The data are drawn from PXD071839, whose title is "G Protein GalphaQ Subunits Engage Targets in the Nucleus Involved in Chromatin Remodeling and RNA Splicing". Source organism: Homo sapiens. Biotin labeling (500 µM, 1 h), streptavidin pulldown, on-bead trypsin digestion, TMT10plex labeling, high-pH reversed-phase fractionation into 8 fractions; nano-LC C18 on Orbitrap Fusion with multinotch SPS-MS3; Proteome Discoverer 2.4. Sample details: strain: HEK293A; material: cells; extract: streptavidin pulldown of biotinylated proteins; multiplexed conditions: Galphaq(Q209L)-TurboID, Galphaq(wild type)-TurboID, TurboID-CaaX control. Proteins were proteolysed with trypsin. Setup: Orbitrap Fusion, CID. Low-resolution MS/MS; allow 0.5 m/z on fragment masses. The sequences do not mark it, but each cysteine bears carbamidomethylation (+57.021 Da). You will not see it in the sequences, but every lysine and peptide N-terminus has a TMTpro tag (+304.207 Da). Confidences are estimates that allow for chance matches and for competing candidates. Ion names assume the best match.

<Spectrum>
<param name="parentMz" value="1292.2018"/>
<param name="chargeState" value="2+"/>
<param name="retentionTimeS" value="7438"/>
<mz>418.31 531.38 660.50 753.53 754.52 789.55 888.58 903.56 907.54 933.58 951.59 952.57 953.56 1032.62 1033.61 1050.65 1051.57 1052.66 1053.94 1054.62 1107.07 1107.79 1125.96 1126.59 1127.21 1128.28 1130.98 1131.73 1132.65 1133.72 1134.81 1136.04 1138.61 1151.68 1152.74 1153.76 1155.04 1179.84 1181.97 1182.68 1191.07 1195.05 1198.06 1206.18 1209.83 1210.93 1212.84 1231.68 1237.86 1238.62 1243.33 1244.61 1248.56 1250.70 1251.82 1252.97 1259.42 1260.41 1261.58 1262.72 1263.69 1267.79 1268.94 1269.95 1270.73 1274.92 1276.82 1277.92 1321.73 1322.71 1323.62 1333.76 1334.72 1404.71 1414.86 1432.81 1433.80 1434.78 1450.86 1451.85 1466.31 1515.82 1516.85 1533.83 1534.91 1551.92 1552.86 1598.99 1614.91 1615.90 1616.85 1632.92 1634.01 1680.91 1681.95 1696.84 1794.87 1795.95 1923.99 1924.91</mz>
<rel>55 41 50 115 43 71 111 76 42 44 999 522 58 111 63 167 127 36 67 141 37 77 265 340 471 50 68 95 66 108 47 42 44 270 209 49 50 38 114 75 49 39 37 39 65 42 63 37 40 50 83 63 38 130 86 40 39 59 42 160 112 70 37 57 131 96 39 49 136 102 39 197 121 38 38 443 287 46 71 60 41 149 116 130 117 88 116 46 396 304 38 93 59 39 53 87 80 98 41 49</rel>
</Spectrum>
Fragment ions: y7 = 753.53; y9 +PT = 951.59; y10 +V = 1050.65; y11 +T = 1151.68; y12 +V = 1250.70; y13 +A = 1321.73; y14 +E = 1450.86; y15 +T = 1551.92; y16 +E = 1680.91; y18 +EN = 1923.99; b1 +L = 418.31; b2 +L = 531.38; b3 +E = 660.50; b4 +E = 789.55; b5 +N = 903.56; b6 +E = 1032.62; b8 +TE = 1262.72; b9 +A = 1333.76; b10 +V = 1432.81; b11 +T = 1533.83; b12 +V = 1632.92; y9-H2O = 933.58; b8-H2O = 1244.61; b10-H2O = 1414.86; b11-H2O = 1515.82; b12-H2O = 1614.91; b7 or y11-H2O = 1133.72; y7 13C = 754.52; y9 13C = 952.57; y10 13C = 1051.57; y11 13C = 1152.74; y12 13C = 1251.82; b8 13C = 1263.69; y13 13C = 1322.71; b9 13C = 1334.72; y14 13C = 1451.85; b12-H2O 13C = 1615.90; b12 13C = 1634.01; y18 13C = 1924.91
Proposed sequence: LLEENETEAVTVPTPSPTPVR - 0.99
Precursor mass error: +4.9 ppm
Share of listed intensity explained: 55%
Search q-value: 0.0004
Measured neutral mass: 2582.389 Da
Order taken from the database: P13-T14, P15-R21